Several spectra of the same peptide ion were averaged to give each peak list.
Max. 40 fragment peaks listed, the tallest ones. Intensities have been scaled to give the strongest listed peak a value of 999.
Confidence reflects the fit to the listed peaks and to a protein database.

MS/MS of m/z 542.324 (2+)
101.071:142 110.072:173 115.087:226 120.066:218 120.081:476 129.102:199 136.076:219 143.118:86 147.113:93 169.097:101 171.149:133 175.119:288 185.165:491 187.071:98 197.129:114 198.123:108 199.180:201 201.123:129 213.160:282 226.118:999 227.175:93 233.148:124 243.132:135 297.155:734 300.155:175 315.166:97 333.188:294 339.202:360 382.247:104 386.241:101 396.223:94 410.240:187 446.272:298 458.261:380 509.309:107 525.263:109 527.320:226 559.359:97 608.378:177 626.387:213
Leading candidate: IVTGVGVPQIT (very high, 99%)
PTMs: none
Bonds covered: 5 of 10
Protein: Inosine-5'-monophosphate dehydrogenase (guaB, P0ADG7)
Residues: 309-319
Order not fixed by the main ion series: I1-V2, T3-G6, P8-Q9
Peak assignments:
m/z 120.066: y1
m/z 233.148: y2
m/z 458.261: y4
m/z 213.160: b2
m/z 527.320: b6
m/z 626.387: b7
m/z 509.309: b6-H2O
m/z 608.378: b7-H2O
m/z 185.165: a2
m/z 315.166: int TGVG
m/z 339.202: int PQI
m/z 101.071: imm Q

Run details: In terms of species, the sample is from Escherichia coli. Peptide fragmentation: HCD.